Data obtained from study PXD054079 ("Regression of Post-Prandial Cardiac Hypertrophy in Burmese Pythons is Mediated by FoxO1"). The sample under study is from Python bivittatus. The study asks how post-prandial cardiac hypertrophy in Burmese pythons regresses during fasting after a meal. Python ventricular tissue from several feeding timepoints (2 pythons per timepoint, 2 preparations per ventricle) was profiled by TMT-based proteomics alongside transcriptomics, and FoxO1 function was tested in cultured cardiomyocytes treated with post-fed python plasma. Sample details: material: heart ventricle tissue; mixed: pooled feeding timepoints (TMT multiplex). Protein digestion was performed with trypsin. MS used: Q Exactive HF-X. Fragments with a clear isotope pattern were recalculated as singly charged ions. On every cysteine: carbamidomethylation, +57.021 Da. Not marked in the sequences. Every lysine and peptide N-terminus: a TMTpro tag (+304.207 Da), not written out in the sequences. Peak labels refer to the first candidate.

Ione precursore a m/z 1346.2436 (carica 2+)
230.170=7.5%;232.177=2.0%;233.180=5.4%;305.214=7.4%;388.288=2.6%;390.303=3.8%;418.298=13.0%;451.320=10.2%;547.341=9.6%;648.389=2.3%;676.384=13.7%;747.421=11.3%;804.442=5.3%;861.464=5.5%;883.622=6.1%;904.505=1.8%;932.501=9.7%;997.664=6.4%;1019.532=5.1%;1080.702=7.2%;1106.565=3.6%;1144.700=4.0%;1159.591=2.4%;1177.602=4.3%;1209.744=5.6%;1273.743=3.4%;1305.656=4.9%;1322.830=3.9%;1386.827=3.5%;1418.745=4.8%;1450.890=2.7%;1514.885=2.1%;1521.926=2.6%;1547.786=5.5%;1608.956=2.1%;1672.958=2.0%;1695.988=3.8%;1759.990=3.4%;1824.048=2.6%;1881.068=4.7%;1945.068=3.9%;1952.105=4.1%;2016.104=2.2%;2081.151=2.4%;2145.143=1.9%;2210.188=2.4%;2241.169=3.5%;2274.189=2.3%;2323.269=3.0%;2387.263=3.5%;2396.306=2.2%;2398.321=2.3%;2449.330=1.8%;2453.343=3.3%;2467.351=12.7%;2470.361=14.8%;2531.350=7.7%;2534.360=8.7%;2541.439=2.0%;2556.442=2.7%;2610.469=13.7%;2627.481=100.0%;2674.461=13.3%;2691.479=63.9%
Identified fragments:
* 2691.479 = precursor
* 676.384 = b3
* 418.298 = b1
* 747.421 = b4
* 451.320 = y1
* 932.501 = b7
* 547.341 = b2
* 305.214 = tag ion
* 1080.702 = y4-CH4SO
* 997.664 = y3
* 883.622 = y2
* 1209.744 = y5-CH4SO
* 861.464 = b6
* 1547.786 = b13
* 804.442 = b5
* 1019.532 = b8
* 1305.656 = b11
* 1418.745 = b12
* 1881.068 = y13-CH4SO
* 1177.602 = b10
* 1952.105 = y14-CH4SO
* 1144.700 = y4
* 1322.830 = y6-CH4SO
* 1945.068 = y13
* 1695.988 = y10-CH4SO
* 390.303 = a1
* 1106.565 = b9
* 2241.169 = b16
* 1386.827 = y6
* 1759.990 = y10
* 1273.743 = y5
* 1450.890 = y7-CH4SO
* 1824.048 = y12-CH4SO
* 1521.926 = y8-CH4SO
* 2081.151 = y15-CH4SO
* 2210.188 = y16-CH4SO
* 1159.591 = b10-H2O
* 2274.189 = y16
* 648.389 = a3
* 2016.104 = y14
* 1608.956 = y9-CH4SO
* 1514.885 = y7
* 1672.958 = y9
* 2145.143 = y15
* 904.505 = a7
Candidate sequences: {"LEEAGGASSAQLEM(ox)NKK": 0.99}
Modifications: oxidation on M14 | Calculated monoisotopic mass: 2690.4731 Da | Mass error: -0.2 ppm | Matched intensity: 57% | Backbone bonds with an ion: 16 of 16 | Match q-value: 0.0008 | From protein: Myosin heavy chain, cardiac muscle isoform isoform X3 (LOC103050634, A0A9F2QWV4) | Taxon: Python bivittatus | Precursor neutral mass: 2690.473 Da